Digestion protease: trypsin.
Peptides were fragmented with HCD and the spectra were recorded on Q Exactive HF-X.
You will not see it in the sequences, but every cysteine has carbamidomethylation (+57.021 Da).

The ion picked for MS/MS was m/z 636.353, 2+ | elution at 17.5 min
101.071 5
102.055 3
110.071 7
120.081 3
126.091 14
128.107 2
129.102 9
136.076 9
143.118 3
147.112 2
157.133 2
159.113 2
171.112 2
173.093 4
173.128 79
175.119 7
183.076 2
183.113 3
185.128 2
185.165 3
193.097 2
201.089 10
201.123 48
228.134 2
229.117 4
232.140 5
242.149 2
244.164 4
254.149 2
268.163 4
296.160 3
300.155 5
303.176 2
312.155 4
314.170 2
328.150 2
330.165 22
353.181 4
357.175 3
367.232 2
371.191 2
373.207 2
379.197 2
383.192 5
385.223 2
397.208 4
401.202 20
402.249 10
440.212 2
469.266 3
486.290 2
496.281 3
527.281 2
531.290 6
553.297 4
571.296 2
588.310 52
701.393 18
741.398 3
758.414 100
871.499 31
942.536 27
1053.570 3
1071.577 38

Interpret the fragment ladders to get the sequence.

The uncharged mass of the precursor at m/z 636.353 (2+) is 1270.691 Da.

Beginning at water plus a proton (19.018), read the y ions from the C-terminus:
y1 175.119: +156.101 = R
y2 232.140: +57.021 = G
y? 402.249: +170.109 = possibly A + V, or G + L/I (order not shown)
y? 531.290: +129.041 = E
y? 588.310: +57.020 = G
y? 701.393: +113.083 = L/I
y? 758.414: +57.021 = G
y? 871.499: +113.085 = L/I
y? 942.536: +71.037 = A
y? 1071.577: +129.041 = E
Spacing between the final y ion and MH+: 200.12 = possibly L/I + S, or T + V (order not shown)

b ions: N-terminus first, starting mass one proton (1.007):
b2 201.123: +200.116 = possibly L/I + S, or T + V (order not shown)
b3 330.165: +129.042 = E
b4 401.202: +71.037 = A

Together the steps give [200.116]EALGLGE[170.109]GR, with each open stretch written as its mass. Read L as L or I.

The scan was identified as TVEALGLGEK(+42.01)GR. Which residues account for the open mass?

TV weighs 200.116, for the gap of 200.116.
K(+42.01) weighs 170.106, for the gap of 170.109.
The peptide's calculated mass is 1270.688 Da.

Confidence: high, 99%
Ions assigned:
E immonium	102.055
K(ac)-NH3 immonium	126.091
K(ac) immonium	143.118
internal AL-CO	157.133
internal LG	171.112
internal EA-CO	173.093
a(2)	173.128
y(1)	175.119
internal EA-H2O	183.076
b(2)-H2O	183.113
internal AL	185.128
internal EA	201.089
b(2)	201.123
internal K(+42.01)G	228.134
internal VE	229.117
y(2)	232.140
internal ALG	242.149
internal EAL-H2O	296.160
internal EK(+42.01)	300.155
b(3)-H2O	312.155
internal EAL	314.170
b(3)	330.165
internal GEK(+42.01)	357.175
internal EALG	371.191
a(4)	373.207
b(4)-H2O	383.192
y(3)-NH3	385.223
b(4)	401.202
y(3)	402.249
b(5)-H2O	496.281
y(4)	531.290
b(6)-H2O	553.297
y(5)	588.310
y(6)	701.393
y(7)	758.414
y(8)	871.499
y(9)	942.536
y(10)-H2O	1053.570
y(10)	1071.577